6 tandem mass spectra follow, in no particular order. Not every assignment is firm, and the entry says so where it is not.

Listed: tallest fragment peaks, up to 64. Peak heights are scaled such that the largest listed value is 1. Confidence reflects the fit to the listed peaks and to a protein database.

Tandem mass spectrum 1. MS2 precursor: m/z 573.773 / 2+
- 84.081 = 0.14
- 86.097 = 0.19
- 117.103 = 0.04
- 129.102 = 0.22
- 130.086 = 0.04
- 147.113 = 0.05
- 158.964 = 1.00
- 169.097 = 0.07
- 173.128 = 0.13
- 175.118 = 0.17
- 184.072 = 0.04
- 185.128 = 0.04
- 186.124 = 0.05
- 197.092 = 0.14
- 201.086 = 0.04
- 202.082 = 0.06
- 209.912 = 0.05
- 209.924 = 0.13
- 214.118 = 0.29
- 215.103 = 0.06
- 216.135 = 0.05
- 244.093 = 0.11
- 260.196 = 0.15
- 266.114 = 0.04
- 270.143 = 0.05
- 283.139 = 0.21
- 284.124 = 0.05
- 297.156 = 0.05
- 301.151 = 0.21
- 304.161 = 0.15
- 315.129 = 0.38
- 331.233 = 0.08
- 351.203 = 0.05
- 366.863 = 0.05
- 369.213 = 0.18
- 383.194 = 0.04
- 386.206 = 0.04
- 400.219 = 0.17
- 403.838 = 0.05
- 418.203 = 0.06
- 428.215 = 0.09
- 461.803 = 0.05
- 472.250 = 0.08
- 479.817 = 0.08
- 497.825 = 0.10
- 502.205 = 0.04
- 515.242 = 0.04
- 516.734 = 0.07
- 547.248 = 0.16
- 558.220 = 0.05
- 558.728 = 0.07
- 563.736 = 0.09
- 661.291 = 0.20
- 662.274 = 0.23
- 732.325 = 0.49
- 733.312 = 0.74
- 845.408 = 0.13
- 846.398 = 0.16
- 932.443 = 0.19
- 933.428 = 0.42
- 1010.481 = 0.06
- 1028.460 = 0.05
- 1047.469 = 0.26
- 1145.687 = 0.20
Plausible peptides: {"VNSIAN[+0.9840]ENER": "95%"}
What each peak is:
  175.118 y1
  304.161 y2
  418.203 y3
  547.248 y4
  662.274 y5
  733.312 y6
  846.398 y7
  933.428 y8
  1047.469 y9
  214.118 b2
  301.151 b3
  197.092 b2-NH3
  283.139 b3-H2O
  284.124 b3-NH3
  186.124 a2
  386.206 internal-NSIA
  86.097 L/I immonium

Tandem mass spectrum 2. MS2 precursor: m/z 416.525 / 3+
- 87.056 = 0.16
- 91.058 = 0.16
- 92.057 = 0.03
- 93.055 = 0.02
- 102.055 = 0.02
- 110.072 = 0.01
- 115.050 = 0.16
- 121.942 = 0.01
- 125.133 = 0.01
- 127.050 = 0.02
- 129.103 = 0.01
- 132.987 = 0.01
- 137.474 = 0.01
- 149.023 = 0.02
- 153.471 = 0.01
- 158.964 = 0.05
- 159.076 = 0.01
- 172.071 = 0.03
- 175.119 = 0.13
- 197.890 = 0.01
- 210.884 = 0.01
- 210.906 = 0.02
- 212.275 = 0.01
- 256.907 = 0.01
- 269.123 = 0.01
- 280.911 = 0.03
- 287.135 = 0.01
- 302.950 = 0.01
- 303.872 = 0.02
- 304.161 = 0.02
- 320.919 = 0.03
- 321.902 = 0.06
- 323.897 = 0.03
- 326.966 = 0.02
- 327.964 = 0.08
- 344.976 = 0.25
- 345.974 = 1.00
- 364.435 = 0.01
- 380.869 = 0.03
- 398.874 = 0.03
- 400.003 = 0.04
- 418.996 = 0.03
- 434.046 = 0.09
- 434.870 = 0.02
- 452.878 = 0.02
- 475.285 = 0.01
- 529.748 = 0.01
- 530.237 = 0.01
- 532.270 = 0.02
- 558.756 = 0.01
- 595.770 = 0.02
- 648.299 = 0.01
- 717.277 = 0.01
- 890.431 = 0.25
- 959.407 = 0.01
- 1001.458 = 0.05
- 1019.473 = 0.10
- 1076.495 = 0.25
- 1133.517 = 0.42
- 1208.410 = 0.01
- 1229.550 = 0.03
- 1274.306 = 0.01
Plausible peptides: {"GGGGESRDDIER": "99%"}
What each peak is:
  175.119 y1
  304.161 y2
  532.270 y4
  890.431 y7
  1019.473 y8
  1076.495 y9
  1133.517 y10
  595.770 y11^2
  115.050 b2
  172.071 b3
  287.135 y2-NH3
  1001.458 y8-H2O
  529.748 y9-H2O^2
  530.237 y9-NH3^2
  87.056 a2
  102.055 E immonium

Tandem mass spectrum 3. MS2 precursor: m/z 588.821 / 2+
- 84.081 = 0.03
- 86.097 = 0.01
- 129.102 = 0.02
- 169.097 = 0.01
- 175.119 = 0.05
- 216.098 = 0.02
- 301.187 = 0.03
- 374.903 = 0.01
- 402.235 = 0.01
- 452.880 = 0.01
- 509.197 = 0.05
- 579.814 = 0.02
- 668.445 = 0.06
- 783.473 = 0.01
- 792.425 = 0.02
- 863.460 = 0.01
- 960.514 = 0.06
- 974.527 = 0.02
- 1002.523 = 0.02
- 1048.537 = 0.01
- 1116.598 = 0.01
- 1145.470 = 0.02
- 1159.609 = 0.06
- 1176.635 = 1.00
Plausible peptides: {"KNEDLGPLLR + a sodium ion in place of a proton (+21.982 Da) (site open)": "40%"}
What each peak is:
  175.119 y1
  668.445 y6
  783.473 y7
  1048.537 y9
  509.197 b4
  1002.523 b9
  974.527 a9
  579.814 p-H2O^2
  1176.635 p
  84.081 K-NH3 immonium
  86.097 L/I immonium

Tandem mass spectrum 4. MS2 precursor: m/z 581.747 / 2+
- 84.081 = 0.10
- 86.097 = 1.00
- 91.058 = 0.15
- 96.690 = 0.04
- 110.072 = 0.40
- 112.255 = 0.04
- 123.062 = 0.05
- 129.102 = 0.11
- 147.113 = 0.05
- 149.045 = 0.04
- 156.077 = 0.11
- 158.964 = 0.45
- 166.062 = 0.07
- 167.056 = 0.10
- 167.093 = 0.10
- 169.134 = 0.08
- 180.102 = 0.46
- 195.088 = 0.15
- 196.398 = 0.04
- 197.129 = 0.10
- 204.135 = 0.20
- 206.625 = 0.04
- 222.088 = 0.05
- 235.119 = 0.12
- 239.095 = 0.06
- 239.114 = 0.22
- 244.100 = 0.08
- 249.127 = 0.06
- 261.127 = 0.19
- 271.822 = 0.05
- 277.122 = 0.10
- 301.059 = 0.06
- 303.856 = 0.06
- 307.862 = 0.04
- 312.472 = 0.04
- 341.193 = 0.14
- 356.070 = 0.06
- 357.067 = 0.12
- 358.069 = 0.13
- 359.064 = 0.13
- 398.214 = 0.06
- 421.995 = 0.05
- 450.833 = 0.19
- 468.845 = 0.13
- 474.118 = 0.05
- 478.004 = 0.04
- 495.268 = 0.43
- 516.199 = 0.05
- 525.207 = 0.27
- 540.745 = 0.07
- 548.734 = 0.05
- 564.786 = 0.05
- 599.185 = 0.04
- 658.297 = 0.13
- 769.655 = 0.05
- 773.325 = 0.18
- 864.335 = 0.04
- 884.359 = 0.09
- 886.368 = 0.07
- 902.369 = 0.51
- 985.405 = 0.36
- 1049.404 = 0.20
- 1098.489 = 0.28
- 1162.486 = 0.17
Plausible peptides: {"IM[+15.9949]EDM[+31.9898]PGHGK": "90%"}
What each peak is:
  147.113 y1
  204.135 y2
  341.193 y3
  398.214 y4
  495.268 y5
  658.297 y6
  773.325 y7
  902.369 y8
  1049.404 y9
  525.207 y9^2
  261.127 b2
  129.102 y1-H2O
  884.359 y8-H2O
  985.405 y9-CH4SO
  516.199 y9-H2O^2
  197.129 b2-CH4SO
  1162.486 p
  167.093 internal-GH-CO
  195.088 internal-GH
  84.081 K-NH3 immonium
  86.097 L/I immonium
  110.072 H immonium

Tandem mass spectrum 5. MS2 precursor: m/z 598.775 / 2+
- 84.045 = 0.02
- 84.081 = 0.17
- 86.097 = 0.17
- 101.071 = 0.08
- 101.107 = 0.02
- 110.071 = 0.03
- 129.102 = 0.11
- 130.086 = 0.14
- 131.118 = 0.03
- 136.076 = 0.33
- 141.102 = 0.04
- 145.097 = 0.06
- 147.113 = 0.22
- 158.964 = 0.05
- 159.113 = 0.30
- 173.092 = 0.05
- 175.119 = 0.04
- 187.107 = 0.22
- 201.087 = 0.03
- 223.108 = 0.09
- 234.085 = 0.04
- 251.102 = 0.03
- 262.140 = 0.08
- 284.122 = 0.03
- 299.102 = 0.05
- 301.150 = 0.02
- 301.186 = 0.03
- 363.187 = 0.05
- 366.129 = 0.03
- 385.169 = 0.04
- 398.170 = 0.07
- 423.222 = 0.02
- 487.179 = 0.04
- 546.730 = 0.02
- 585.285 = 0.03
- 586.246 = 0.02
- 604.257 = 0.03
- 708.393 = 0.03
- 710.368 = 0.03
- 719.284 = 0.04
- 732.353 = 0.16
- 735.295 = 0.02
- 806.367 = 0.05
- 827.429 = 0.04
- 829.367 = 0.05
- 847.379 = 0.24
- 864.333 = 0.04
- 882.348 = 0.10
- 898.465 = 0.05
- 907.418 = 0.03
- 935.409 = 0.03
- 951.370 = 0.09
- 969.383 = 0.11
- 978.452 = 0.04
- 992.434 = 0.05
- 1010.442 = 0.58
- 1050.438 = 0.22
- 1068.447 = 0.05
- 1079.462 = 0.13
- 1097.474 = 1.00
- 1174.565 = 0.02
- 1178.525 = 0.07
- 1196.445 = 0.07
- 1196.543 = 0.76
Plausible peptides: {"VSYDFTVTDK with a sodium ion in place of a proton (+21.982 Da) (unlocalised)": "90%"}
What each peak is:
  147.113 y1
  262.140 y2
  363.187 y3
  710.368 y6
  847.379 y7
  1010.442 y8
  1097.474 y9
  187.107 b2
  487.179 b4
  735.295 b6
  935.409 b8
  1050.438 b9
  129.102 y1-H2O
  130.086 y1-NH3
  829.367 y7-H2O
  992.434 y8-H2O
  1079.462 y9-H2O
  159.113 a2
  907.418 a8
  1196.543 p
  223.108 internal-SY-CO
  251.102 internal-SY
  84.081 K-NH3 immonium
  101.107 K immonium
  136.076 Y immonium

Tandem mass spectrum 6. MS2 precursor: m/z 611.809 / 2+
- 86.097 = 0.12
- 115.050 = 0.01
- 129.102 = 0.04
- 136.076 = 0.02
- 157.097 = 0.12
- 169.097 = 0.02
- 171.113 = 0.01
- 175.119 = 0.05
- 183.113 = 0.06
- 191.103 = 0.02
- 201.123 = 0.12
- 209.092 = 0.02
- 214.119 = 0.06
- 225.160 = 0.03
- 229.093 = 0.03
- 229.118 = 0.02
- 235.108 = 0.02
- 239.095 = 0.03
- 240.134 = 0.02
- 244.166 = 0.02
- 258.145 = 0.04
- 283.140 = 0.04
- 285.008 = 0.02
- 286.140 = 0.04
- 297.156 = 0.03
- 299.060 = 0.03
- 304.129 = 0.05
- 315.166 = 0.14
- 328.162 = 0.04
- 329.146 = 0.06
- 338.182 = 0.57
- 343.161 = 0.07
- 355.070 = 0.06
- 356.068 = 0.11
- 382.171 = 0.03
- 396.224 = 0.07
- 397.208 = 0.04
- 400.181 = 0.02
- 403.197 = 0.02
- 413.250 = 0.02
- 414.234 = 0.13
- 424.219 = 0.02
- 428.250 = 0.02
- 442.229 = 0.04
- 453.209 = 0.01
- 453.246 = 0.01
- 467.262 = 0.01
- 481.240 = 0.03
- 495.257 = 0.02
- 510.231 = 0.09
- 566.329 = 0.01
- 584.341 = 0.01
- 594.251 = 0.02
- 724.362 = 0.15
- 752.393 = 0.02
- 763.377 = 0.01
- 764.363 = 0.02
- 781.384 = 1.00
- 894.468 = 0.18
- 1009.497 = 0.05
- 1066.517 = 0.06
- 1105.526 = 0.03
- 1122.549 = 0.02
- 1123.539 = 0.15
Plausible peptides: {"VGGN[+0.9840]LGITGDYR": "99%"}
What each peak is:
  175.119 y1
  338.182 y2
  453.209 y3
  510.231 y4
  724.362 y6
  781.384 y7
  894.468 y8
  1009.497 y9
  1066.517 y10
  1123.539 y11
  157.097 b2
  214.119 b3
  329.146 b4
  442.229 b5
  594.251 y5-NH3
  763.377 y7-H2O
  764.363 y7-NH3
  1105.526 y11-H2O
  424.219 b5-H2O
  481.240 b6-H2O
  752.393 b9-H2O
  129.102 a2
  414.234 a5
  115.050 internal-GG
  171.113 internal-LG
  201.123 internal-N[+0.9840]L-CO
  229.118 internal-N[+0.9840]L
  286.140 internal-GN[+0.9840]L
  343.161 internal-GGN[+0.9840]L
  86.097 L/I immonium
  136.076 Y immonium

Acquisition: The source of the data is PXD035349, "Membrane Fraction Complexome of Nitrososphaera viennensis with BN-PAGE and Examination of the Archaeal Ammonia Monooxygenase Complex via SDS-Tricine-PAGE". The sample is from Nitrososphaera viennensis EN76. The study characterises the membrane protein complexes of the ammonia-oxidizing archaeon Nitrososphaera viennensis to determine the subunit composition of the ammonia monooxygenase (AMO) complex. Membrane proteins from bioreactor-grown cells were separated by blue native PAGE, and gel bands were analysed by proteomics. The main AMO band was further resolved by SDS-Tricine-PAGE, and an AmoC band was digested with trypsin, chymotrypsin or GluC to distinguish AmoC homologs. Digestion: trypsin. Recorded on Q Exactive HF. Charge deconvolution was applied to those fragments whose charge was readable.